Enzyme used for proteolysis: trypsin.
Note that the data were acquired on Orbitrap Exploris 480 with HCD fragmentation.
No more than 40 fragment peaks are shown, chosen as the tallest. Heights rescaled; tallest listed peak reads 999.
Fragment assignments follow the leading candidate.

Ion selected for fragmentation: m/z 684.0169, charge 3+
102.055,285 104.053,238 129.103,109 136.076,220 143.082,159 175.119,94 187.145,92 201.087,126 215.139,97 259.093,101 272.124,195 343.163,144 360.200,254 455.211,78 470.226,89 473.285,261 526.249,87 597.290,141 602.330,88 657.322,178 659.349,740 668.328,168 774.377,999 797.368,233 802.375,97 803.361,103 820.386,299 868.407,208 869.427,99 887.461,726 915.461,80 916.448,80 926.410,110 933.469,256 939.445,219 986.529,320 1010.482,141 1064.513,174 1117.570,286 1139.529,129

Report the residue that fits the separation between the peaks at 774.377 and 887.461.
A difference of 113.084 is observed; it matches leucine or isoleucine (L/I), residue mass 113.084.

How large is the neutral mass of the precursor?
2049.029 Da, obtained as 3 × (m/z − 1.00728).

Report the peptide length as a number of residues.
A total of 19 residues.

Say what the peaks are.
y1 (175.119), y3 (360.200), y4 (473.285), y5 (602.330), y6 (659.349), y7 (774.377), y8 (887.461), y9 (986.529), y10 (1117.570), b2 (215.139), b7 (657.322), b8 (820.386), b9 (933.469), b10 (1064.513), b8-H2O (802.375), b8-NH3 (803.361), b9-H2O (915.461), b9-NH3 (916.448), a2 (187.145), internal-GDV (272.124), Imm-E (102.055), Imm-M (104.053), Imm-Y (136.076)

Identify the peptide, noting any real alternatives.
1. LTGGDVNYLMVLDGELGQR	99%